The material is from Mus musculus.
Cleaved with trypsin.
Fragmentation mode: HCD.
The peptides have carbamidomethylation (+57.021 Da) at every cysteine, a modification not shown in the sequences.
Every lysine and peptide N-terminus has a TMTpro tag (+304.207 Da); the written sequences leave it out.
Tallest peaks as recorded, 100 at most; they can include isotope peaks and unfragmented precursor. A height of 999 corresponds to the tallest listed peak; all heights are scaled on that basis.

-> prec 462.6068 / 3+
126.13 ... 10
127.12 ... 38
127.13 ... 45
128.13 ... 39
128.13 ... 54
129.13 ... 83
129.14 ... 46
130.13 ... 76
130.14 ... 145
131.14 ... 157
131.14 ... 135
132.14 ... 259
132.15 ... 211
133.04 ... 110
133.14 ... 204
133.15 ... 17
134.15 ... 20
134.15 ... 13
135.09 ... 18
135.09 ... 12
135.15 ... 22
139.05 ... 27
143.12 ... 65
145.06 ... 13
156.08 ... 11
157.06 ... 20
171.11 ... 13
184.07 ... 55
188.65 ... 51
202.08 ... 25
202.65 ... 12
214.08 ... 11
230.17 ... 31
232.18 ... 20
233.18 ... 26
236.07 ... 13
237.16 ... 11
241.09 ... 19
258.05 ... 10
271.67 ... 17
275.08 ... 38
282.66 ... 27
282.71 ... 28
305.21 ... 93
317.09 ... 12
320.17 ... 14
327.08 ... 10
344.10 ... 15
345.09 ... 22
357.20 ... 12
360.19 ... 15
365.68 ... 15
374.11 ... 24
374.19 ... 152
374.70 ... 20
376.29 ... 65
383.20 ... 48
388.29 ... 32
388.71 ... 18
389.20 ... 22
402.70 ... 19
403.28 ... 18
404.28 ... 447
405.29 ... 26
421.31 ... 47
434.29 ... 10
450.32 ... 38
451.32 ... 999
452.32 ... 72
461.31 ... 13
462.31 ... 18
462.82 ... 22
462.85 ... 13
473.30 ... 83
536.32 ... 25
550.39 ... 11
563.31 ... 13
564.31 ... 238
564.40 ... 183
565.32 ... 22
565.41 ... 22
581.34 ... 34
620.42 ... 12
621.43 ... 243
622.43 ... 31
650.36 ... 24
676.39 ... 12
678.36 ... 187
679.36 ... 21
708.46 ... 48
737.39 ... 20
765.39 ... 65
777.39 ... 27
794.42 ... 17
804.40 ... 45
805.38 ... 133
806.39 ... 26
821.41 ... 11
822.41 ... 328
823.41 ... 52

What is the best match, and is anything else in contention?
VCNSGLK
How sure: 99%

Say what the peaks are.
tag reporter = 126.13 | tag reporter = 127.12 | tag reporter = 127.13 | tag reporter = 128.13 | tag reporter = 128.13 | tag reporter = 129.13 | tag reporter = 129.14 | tag reporter = 130.13 | tag reporter = 130.14 | tag reporter = 131.14 | tag reporter = 131.14 | tag reporter = 132.14 | tag reporter = 132.15 | immonium C(cam) = 133.04 | tag reporter = 133.14 | tag reporter = 133.15 | tag reporter = 134.15 | tag reporter = 134.15 | tag reporter = 135.15 | internal GL-CO = 143.12 | internal SG = 145.06 | internal GL = 171.11 | internal NS-H2O = 184.07 | internal NS = 202.08 | internal CN = 275.08 | y2^2 = 282.71 | whole tag = 305.21 | a1 = 376.29 | b1 = 404.28 | b1 iso1 = 405.29 | y1-NH3 = 434.29 | y1 = 451.32 | y1 iso1 = 452.32 | a2 = 536.32 | b2 = 564.31 | y2 = 564.40 | b2 iso1 = 565.32 | y2 iso1 = 565.41 | y3 = 621.43 | y3 iso1 = 622.43 | a3 = 650.36 | b3 = 678.36 | b3 iso1 = 679.36 | y4 = 708.46 | a4 = 737.39 | b4 = 765.39 | a5 = 794.42 | b5-H2O = 804.40 | b5-NH3 = 805.38 | b5-NH3 iso1 = 806.39 | b5 = 822.41 | b5 iso1 = 823.41

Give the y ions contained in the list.
y1, y2, y3 and y4.